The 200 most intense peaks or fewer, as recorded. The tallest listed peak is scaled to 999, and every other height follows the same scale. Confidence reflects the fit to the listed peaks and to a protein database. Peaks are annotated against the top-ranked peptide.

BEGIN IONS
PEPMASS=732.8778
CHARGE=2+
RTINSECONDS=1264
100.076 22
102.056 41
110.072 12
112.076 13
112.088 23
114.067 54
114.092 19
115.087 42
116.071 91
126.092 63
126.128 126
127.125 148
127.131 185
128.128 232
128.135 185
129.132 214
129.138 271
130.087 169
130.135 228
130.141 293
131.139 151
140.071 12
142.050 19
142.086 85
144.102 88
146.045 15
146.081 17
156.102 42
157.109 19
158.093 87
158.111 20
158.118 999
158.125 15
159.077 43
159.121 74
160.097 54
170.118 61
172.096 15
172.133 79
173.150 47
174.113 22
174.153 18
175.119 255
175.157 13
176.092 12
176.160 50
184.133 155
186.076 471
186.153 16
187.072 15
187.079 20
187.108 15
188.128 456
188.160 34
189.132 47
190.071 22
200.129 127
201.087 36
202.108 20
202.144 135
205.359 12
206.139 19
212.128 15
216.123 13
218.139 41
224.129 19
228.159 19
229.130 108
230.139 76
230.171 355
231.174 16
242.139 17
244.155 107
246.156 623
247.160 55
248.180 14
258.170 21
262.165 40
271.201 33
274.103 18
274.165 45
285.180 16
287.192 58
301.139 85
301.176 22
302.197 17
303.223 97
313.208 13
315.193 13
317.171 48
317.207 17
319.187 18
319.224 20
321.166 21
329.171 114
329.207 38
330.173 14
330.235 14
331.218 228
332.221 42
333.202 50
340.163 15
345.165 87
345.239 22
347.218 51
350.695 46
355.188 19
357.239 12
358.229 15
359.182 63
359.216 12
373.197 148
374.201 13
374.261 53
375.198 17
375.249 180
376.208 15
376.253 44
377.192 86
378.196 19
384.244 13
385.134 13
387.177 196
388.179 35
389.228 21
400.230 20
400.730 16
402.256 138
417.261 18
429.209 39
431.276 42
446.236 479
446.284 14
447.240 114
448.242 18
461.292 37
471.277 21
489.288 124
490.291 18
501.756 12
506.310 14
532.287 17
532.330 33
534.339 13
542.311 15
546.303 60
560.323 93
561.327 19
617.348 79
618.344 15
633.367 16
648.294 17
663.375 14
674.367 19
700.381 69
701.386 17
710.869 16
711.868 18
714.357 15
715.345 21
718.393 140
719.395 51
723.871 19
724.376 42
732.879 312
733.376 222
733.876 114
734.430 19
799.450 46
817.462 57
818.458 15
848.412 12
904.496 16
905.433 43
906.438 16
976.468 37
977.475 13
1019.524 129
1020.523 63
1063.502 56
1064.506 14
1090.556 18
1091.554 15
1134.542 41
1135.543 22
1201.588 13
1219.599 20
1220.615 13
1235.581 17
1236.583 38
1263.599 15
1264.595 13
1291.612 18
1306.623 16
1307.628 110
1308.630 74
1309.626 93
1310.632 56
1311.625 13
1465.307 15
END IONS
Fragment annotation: 175.119 y1, 246.156 y2, 375.198 y3, 446.236 y4, 648.294 y6, 848.412 y8, 905.433 y9, 976.468 y10, 1063.502 y11, 1134.542 y12, 331.218 b1, 402.256 b2, 489.288 b3, 560.323 b4, 617.348 b5, 718.393 b6, 817.462 b7, 904.496 b8, 1019.524 b9, 1090.556 b10, 1219.599 b11, 157.109 y1-H2O, 158.093 y1-NH3, 229.130 y2-NH3, 429.209 y4-NH3, 384.244 b2-H2O, 471.277 b3-H2O, 542.311 b4-H2O, 700.381 b6-H2O, 799.450 b7-H2O, 1201.588 b11-H2O, 303.223 a1, 374.261 a2, 461.292 a3, 532.330 a4, 723.871 prec-H2O²⁺, 732.879 prec²⁺, 274.103 internal SDA, 102.056 imm(E), 112.088 imm(R-NH3), 230.171 tag ion, 126.128 reporter, 127.125 reporter, 127.131 reporter, 128.128 reporter, 128.135 reporter, 129.132 reporter, 129.138 reporter, 130.135 reporter, 130.141 reporter, 131.139 reporter, 231.174 tag ion iso1, 247.160 y2 iso1, 332.221 b1 iso1, 447.240 y4 iso1, 448.242 y4 iso2, 490.291 b3 iso1, 561.327 b4 iso1, 701.386 b6-H2O iso1, 719.395 b6 iso1, 733.376 prec²⁺ iso1, 733.876 prec²⁺ iso2, 818.458 b7 iso1, 906.438 y9 iso1, 977.475 y10 iso1, 1020.523 b9 iso1, 1064.506 y11 iso1, 1091.554 b10 iso1, 1135.543 y12 iso1
Candidate sequences:
1) (tmt)-TASAGTVSDAEAR [99%]
Elemental formula: C56[13C]4H102N17[15N]O24 | Calculated mass: 1463.7419 Da | Precursor error: -0.6 ppm | Share of listed intensity explained: 50% | Backbone bonds with an ion: 12 of 12 | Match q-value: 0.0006 | Taxon: Mus musculus | Stretches of unproven order: none

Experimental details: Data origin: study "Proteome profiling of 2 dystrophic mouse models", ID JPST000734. The sample was sourced from Mus musculus. The sample: strain: C57BL/6 background; material: tibialis anterior muscle; health: mixed: healthy and Duchenne muscular dystrophy models; time: 16 weeks of age; multiplexed genotypes: wild type, mdx, mdx52 (3 mice each); fraction: IEF fraction 38. The protease here was trypsin. MS instrument: Q Exactive | fragmentation: HCD.